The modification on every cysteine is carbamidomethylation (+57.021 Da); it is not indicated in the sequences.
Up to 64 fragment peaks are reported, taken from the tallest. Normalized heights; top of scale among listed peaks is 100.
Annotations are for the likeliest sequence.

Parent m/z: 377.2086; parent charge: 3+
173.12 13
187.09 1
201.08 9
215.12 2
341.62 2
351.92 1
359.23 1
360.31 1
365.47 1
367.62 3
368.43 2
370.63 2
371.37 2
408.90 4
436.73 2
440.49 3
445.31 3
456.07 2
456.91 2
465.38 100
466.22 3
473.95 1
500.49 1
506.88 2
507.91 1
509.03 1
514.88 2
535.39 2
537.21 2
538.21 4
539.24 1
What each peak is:
y7^2	408.90
y8^2	465.38
b2	201.08
a2 or y3^2	173.12
Peptide call: TVINGHYIGR
Probability: 0.99
Precursor mass error: -0.0 ppm; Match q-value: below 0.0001; Neutral mass: 1128.604 Da

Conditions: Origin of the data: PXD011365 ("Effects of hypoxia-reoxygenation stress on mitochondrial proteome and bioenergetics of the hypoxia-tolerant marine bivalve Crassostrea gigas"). The biological source of the sample is Magallana gigas. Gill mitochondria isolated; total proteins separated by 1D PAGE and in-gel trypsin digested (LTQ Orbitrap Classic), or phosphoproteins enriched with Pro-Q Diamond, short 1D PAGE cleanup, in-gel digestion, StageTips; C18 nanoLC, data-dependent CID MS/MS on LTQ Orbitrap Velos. Sample conditions: material: gill mitochondria; extract: phosphoprotein-enriched mitochondrial proteins. The enzyme used for digestion was trypsin. Expect fragment mass errors of up to 0.5 m/z.